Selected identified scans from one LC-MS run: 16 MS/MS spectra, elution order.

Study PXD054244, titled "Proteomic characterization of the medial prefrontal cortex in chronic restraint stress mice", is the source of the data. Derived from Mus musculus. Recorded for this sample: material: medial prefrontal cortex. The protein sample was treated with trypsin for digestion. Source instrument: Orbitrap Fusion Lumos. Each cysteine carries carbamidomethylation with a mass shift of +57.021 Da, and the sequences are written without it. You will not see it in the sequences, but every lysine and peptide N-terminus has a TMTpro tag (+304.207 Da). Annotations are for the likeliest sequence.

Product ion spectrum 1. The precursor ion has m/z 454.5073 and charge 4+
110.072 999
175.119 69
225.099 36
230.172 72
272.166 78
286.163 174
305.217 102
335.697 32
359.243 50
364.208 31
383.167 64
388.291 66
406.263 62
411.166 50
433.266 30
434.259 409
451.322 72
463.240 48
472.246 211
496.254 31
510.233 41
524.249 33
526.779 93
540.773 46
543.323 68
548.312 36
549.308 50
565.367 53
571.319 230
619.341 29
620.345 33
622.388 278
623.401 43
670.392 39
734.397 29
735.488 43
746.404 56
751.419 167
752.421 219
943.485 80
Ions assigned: {"y1": 451.322, "y2": 565.367, "y3": 622.388, "b1": 434.259, "b2": 571.319, "b2(2+)": 286.163, "b3": 670.392, "b3(2+)": 335.697, "b4(2+)": 364.208, "b6": 943.485, "b6(2+)": 472.246, "b7(2+)": 540.773, "b6-H2O(2+)": 463.240, "a1": 406.263, "a2": 543.323, "int(GTDH)": 411.166, "imm H": 110.072, "tag ion": 305.217}
Shortlist: {"EHVGTDHLGNK": 0.99}
Elemental formula: C66[13C]14H129N19[15N]4O24 | Theoretical neutral mass: 1813.9932 Da | Precursor mass error: +3.8 ppm | Organism: Mus musculus

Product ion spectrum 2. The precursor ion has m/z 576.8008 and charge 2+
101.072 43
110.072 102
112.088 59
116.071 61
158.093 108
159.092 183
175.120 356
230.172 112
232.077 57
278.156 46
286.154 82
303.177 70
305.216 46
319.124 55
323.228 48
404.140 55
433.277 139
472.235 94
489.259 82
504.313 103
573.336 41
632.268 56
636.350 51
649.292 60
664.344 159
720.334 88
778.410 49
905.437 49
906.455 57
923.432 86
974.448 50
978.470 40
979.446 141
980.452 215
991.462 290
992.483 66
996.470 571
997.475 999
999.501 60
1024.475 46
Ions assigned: {"y1": 175.120, "y3": 303.177, "y4": 489.259, "y5": 649.292, "y6": 720.334, "b1": 433.277, "b2": 504.313, "b3": 664.344, "y1-NH3": 158.093, "y3-NH3": 286.154, "y4-NH3": 472.235, "y5-NH3": 632.268, "a3": 636.350, "int(CWG)": 404.140, "imm Q": 101.072, "imm R-NH3": 112.088, "imm W": 159.092, "tag ion": 305.216}
Shortlist: {"QACWGAR": 0.98}
Elemental formula: C43[13C]7H78N14[15N]2O13S | Theoretical neutral mass: 1151.5831 Da | Precursor mass error: +3.5 ppm | Organism: Mus musculus

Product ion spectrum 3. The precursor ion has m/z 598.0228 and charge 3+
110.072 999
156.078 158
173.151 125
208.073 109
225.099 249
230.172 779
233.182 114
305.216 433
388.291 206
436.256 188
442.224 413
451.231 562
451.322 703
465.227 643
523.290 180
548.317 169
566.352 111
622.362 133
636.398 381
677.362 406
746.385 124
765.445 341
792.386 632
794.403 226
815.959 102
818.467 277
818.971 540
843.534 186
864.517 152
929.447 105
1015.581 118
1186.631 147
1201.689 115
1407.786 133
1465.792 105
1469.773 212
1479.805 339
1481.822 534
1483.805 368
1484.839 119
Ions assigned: {"y1": 451.322, "y2": 566.352, "b1": 436.256, "b2": 523.290, "b3": 622.362, "b5": 794.403, "tag ion": 305.216}
Shortlist: {"MSVGDKDK": 0.90}
Elemental formula: C59[13C]21H137N13[15N]6O23S | Theoretical neutral mass: 1791.0382 Da | Precursor mass error: +4.7 ppm | Organism: Mus musculus
Further peaks fit a co-eluting peptide: GWENHVEGQK (3+, m/z 598.00): b2 548.317, y3 636.398, b3 677.362, y4 765.445, y5 864.517

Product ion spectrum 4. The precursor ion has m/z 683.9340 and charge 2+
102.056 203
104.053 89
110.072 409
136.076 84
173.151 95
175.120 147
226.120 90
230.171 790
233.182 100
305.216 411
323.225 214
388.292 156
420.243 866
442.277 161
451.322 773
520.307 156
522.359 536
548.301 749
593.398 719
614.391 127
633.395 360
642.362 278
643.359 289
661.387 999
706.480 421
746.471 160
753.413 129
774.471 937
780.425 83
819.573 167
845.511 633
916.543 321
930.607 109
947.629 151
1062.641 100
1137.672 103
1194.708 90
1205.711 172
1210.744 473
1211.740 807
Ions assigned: {"y1": 451.322, "y2": 522.359, "y3": 593.398, "y4": 706.480, "y5": 819.573, "y6": 947.629, "b1": 420.243, "b2": 548.301, "b3": 661.387, "b4": 774.471, "b5": 845.511, "b6": 916.543, "y6-NH3": 930.607, "a2": 520.307, "a3": 633.395, "a4": 746.471, "tag ion": 305.216}
Shortlist: {"DQLLAAK": 0.99}
Elemental formula: C49[13C]14H109N11[15N]4O17 | Theoretical neutral mass: 1365.8477 Da | Precursor mass error: +4.2 ppm | Organism: Mus musculus

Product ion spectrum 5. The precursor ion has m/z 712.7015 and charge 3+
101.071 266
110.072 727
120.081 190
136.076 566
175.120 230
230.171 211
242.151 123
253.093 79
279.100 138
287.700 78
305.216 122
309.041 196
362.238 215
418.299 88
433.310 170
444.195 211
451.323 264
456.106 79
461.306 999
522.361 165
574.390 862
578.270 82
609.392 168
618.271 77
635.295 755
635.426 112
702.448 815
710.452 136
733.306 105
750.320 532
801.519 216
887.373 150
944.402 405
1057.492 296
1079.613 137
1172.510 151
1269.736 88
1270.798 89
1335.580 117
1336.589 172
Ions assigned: {"y1": 175.120, "y5": 578.270, "y6": 635.295, "y7": 750.320, "y8": 887.373, "y8(2+)": 444.195, "y9": 944.402, "y10": 1057.492, "y11": 1172.510, "y12": 1335.580, "b1": 362.238, "b2": 461.306, "b3": 574.390, "b4": 702.448, "b5": 801.519, "b7": 1079.613, "y6-NH3": 618.271, "y7-NH3": 733.306, "a2": 433.310, "int(IQ)": 242.151, "int(HD)": 253.093, "int(YD)": 279.100, "imm Q": 101.071, "imm H": 110.072, "imm Y": 136.076, "tag ion": 305.216, "y12 isotope": 1336.589}
Shortlist: {"GVIQVYDLGHDGQGMSR": 0.99}
Elemental formula: C85[13C]7H147N25[15N]2O29S | Theoretical neutral mass: 2135.0754 Da | Precursor mass error: +3.4 ppm | Organism: Mus musculus

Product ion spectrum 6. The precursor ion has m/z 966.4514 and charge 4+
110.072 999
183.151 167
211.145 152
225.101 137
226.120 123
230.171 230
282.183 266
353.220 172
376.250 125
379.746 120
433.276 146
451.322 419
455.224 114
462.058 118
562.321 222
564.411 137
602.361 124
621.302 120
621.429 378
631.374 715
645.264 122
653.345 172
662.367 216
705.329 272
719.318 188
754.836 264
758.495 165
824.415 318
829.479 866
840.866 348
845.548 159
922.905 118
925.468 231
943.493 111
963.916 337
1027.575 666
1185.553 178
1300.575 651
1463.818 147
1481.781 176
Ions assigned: {"y1": 451.322, "y2": 564.411, "y3": 621.429, "y4": 758.495, "y4(2+)": 379.746, "b1": 433.276, "b2": 562.321, "b4": 824.415, "b5": 925.468, "b7": 1185.553, "b8": 1300.575, "b9(2+)": 719.318, "b10(2+)": 754.836, "b12(2+)": 840.866, "b14-H2O(2+)": 963.916, "imm H": 110.072}
Shortlist: {"QEFDTMEDHAGDYTLLQDQEGDM(+15.99)DHGLK": 0.90}
Elemental formula: C151[13C]14H250N38[15N]4O60S2 | Theoretical neutral mass: 3861.7595 Da | Precursor mass error: +4.4 ppm | Organism: Mus musculus

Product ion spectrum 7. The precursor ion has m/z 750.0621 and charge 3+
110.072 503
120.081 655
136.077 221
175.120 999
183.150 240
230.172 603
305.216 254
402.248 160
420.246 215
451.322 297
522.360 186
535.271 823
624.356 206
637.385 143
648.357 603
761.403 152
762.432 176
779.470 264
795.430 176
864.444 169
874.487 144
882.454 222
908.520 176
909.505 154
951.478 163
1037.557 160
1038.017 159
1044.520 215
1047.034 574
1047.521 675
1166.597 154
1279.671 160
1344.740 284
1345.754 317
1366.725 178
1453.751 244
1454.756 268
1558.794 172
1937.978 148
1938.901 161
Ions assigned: {"y1": 175.120, "y4": 779.470, "y5": 908.520, "y6": 1037.557, "y7": 1166.597, "y8": 1279.671, "y9": 1366.725, "y10": 1453.751, "b1": 420.246, "b2": 535.271, "b3": 648.357, "b4": 795.430, "b5": 882.454, "y4-NH3": 762.432, "b5-H2O": 864.444, "b6-H2O": 951.478, "imm F": 120.081, "tag ion": 305.216, "y10 isotope": 1454.756}
Shortlist: {"DDIFSSLEEEGKDR": 0.99}
Elemental formula: C84[13C]14H156N20[15N]4O35 | Theoretical neutral mass: 2247.1516 Da | Precursor mass error: +5.7 ppm | Organism: Mus musculus

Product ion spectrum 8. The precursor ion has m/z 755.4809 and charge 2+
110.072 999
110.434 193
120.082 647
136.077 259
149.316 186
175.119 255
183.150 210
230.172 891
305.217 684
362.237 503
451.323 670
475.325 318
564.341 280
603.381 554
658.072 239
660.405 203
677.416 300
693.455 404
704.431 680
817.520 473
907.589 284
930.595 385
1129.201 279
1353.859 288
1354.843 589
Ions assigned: {"y1": 451.323, "y3": 693.455, "y5": 907.589, "b1": 362.237, "b2": 475.325, "b3": 603.381, "b4": 704.431, "b5": 817.520, "b6": 930.595, "tag ion": 305.217}
Shortlist: {"GIQTLLEK": 0.99}
Elemental formula: C56[13C]14H122N12[15N]4O19 | Theoretical neutral mass: 1508.9423 Da | Precursor mass error: +3.3 ppm | Organism: Mus musculus

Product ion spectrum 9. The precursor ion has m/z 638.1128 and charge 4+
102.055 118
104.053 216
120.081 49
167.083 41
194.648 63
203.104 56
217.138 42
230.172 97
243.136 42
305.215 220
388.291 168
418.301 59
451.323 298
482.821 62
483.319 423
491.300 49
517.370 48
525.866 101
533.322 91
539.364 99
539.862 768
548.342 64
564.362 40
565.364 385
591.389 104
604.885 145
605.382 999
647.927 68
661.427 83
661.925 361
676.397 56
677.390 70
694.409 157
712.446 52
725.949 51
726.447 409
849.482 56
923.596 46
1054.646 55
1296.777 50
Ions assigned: {"y1": 451.323, "y2": 565.364, "y3": 694.409, "b1": 418.301, "b2": 533.322, "b3(2+)": 483.319, "b4(2+)": 539.862, "b5(2+)": 605.382, "b6(2+)": 661.925, "b7(2+)": 726.447, "b9(2+)": 849.482, "y2-NH3": 548.342, "y3-H2O": 676.397, "int(IE)": 243.136, "int(DKL)": 661.427, "imm E": 102.055, "imm M": 104.053, "tag ion": 305.215}
Shortlist: {"IDKLMIEMDGTENK": 0.99}
Elemental formula: C92[13C]21H192N20[15N]6O34S2 | Theoretical neutral mass: 2548.4062 Da | Precursor mass error: +6.2 ppm

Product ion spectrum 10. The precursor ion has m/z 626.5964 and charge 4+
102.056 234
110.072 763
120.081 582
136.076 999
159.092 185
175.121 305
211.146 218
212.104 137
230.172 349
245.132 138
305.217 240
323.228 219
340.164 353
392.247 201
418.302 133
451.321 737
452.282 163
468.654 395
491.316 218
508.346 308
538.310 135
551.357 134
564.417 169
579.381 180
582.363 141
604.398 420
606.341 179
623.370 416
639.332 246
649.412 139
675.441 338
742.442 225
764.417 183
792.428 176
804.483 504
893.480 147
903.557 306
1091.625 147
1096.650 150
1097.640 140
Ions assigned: {"y1": 451.321, "y2": 508.346, "b1": 392.247, "b2": 491.316, "b3": 604.398, "b4": 675.441, "b5": 804.483, "b6": 903.557, "b8-H2O": 1096.650, "int(PNQ)": 340.164, "imm E": 102.056, "imm Y": 136.076, "tag ion": 305.217}
Shortlist: {"SVLAEVPNQVVDYYNGK": 0.90}
Elemental formula: C101[13C]14H181N23[15N]4O34 | Theoretical neutral mass: 2502.3615 Da | Precursor mass error: -2.0 ppm | Organism: Mus musculus

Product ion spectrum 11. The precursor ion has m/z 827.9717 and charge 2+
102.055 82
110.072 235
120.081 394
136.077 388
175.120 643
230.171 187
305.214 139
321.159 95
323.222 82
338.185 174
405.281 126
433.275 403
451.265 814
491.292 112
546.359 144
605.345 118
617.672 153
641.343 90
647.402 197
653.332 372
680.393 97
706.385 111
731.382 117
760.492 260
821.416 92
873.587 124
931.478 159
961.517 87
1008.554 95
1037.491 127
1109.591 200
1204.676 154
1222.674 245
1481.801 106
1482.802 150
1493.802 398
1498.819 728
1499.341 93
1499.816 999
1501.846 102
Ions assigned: {"y1": 175.120, "y2": 338.185, "y3": 451.265, "y5": 653.332, "y8": 1008.554, "y9": 1109.591, "y10": 1222.674, "b1": 433.275, "b2": 546.359, "b3": 647.402, "b4": 760.492, "b5": 873.587, "b8": 1204.676, "y2-NH3": 321.159, "a1": 405.281, "imm E": 102.055, "imm Y": 136.077, "tag ion": 305.214}
Shortlist: {"QLTLLESDLYR": 0.99}
Elemental formula: C68[13C]7H124N16[15N]2O23 | Theoretical neutral mass: 1653.9262 Da | Precursor mass error: +1.6 ppm

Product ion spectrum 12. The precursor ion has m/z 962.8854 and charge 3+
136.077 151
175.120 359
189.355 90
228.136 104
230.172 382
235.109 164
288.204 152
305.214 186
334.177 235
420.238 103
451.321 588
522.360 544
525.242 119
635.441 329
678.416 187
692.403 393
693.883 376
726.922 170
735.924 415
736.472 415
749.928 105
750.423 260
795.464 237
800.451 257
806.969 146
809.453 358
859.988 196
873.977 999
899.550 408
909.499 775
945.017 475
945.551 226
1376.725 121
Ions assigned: {"y1": 451.321, "y2": 522.360, "y3": 635.441, "y5": 899.550, "b7(2+)": 692.403, "b8(2+)": 735.924, "b9(2+)": 809.453, "b10(2+)": 873.977, "b11(2+)": 909.499, "b12(2+)": 945.017, "b8-H2O(2+)": 726.922, "b9-H2O(2+)": 800.451, "int(SF)": 235.109, "int(AVY)": 334.177, "imm Y": 136.077, "tag ion": 305.214}
Shortlist: {"KTLSESESFEAAVYTLAK": 0.99}
Elemental formula: C112[13C]21H215N23[15N]6O40 | Theoretical neutral mass: 2885.6208 Da | Precursor mass error: +4.7 ppm | Organism: Mus musculus

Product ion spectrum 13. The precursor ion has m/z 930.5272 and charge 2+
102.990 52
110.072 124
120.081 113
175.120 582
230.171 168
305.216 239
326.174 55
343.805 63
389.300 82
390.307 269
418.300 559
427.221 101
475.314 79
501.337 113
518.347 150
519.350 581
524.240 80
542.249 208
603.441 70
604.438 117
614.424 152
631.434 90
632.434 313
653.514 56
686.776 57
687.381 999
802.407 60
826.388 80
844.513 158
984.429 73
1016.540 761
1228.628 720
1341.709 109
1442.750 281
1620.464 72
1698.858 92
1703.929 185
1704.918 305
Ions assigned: {"y1": 175.120, "y6": 687.381, "y7": 802.407, "y9": 1016.540, "y11": 1228.628, "y12": 1341.709, "y13": 1442.750, "b1": 418.300, "b2": 519.350, "b3": 632.434, "b5": 844.513, "b2-H2O": 501.337, "b3-H2O": 614.424, "a1": 390.307, "a3": 604.438, "int(IPD)": 326.174, "int(TIPD)": 427.221, "int(PDLTD)": 542.249, "tag ion": 305.216}
Shortlist: {"ITIPDLTDVNAIDR": 0.99}
Elemental formula: C75[13C]7H139N19[15N]2O27 | Theoretical neutral mass: 1859.0325 Da | Precursor mass error: +4.0 ppm | Organism: Mus musculus

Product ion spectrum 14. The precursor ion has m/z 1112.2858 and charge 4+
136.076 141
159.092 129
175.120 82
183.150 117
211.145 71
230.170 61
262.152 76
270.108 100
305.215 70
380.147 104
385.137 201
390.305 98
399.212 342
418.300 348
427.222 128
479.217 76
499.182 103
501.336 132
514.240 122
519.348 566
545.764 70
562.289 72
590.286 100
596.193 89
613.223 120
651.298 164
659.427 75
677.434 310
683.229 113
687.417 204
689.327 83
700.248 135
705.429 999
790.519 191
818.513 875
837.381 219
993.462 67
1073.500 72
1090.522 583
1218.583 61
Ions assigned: {"y1": 175.120, "y2": 262.152, "y3": 399.212, "y4": 514.240, "y5": 651.298, "y6": 837.381, "y8": 993.462, "y9": 1090.522, "y9(2+)": 545.764, "y10": 1218.583, "b1": 418.300, "b2": 519.348, "b3": 705.429, "b4": 818.513, "y9-NH3": 1073.500, "b2-H2O": 501.336, "b3-H2O": 687.417, "a1": 390.305, "a3": 677.434, "a4": 790.519, "int(IP-CO)": 183.150, "int(IP)": 211.145, "int(PGD)": 270.108, "int(TDY)": 380.147, "int(PGDD)": 385.137, "int(PITD)": 427.222, "int(TDYV)": 479.217, "int(PGDDN)": 499.182, "int(PITDY)": 590.286, "int(PGDDNN)": 613.223, "imm Y": 136.076, "imm W": 159.092, "tag ion": 305.215}
Shortlist: {"LTWIPGDDNNSPITDYVVQFEEDQFQPGVWHDHSR": 0.90}
Elemental formula: C194[13C]7H286N50[15N]2O63 | Theoretical neutral mass: 4445.0950 Da | Precursor mass error: +4.3 ppm | Organism: Mus musculus

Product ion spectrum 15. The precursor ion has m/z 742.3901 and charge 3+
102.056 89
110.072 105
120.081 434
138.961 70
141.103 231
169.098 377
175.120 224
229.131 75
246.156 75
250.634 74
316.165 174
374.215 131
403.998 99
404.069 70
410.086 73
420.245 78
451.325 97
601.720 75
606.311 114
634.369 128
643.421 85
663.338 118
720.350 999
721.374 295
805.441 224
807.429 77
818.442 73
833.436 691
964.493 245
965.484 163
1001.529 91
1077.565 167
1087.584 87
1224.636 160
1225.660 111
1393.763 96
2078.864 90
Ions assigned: {"y1": 175.120, "y2": 246.156, "y4": 374.215, "y6": 634.369, "y9": 964.493, "y10": 1077.565, "y11": 1224.636, "b1": 420.245, "b3": 606.311, "b4": 663.338, "b5": 720.350, "b6": 833.436, "b8": 1001.529, "y2-NH3": 229.131, "a6": 805.441, "int(PA-CO)": 141.103, "int(PA)": 169.098, "int(PAF)": 316.165, "imm E": 102.056, "imm F": 120.081}
Shortlist: {"DGEGGLPAFLENSFIGAAR": 0.99}
Elemental formula: C93[13C]7H154N24[15N]2O31 | Theoretical neutral mass: 2224.1449 Da | Precursor mass error: +1.6 ppm | Organism: Mus musculus

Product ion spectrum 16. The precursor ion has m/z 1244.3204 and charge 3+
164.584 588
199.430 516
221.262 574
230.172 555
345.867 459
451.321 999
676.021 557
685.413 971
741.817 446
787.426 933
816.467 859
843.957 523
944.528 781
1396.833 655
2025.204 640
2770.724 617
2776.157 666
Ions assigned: {"y1": 451.321, "y3": 685.413, "y4": 816.467, "y5": 944.528, "b9(2+)": 787.426, "b10(2+)": 843.957}
Shortlist: {"KIDSDSDGFLTENELSQWIQMSFK": 0.90}
Elemental formula: C148[13C]21H263N33[15N]6O52S | Theoretical neutral mass: 3729.9382 Da | Precursor mass error: +0.3 ppm | Organism: Mus musculus